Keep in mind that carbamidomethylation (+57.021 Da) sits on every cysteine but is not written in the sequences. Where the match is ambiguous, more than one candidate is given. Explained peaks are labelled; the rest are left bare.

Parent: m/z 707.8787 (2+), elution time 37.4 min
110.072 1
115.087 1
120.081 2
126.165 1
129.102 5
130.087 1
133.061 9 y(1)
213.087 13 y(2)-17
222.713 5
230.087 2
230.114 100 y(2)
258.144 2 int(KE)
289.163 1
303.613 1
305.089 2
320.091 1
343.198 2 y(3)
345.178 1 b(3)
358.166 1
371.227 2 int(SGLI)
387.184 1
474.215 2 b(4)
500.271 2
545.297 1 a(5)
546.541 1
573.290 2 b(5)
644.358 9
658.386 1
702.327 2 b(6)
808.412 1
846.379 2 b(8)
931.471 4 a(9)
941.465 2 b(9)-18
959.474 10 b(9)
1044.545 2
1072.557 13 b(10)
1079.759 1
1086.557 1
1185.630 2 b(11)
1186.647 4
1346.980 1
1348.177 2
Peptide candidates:
1. SKEEVESGLIIPN | 0.99
Chemical formula: C61H103N15O23 | Calculated monoisotopic mass: 1413.7351 Da | Error: +5.5 ppm | Cleavages seen: 9 of 12 | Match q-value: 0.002 | Observed mass: 1413.743 Da | Cleavage: one end was not made by the enzyme

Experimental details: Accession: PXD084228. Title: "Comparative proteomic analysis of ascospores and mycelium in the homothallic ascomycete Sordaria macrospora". The sample analysed here came from Sordaria macrospora. Conditions of this sample: genotype: wild type; medium: SWG medium. The peptides result from digestion with trypsin. Acquisition details: instrument Q Exactive HF, fragmentation HCD.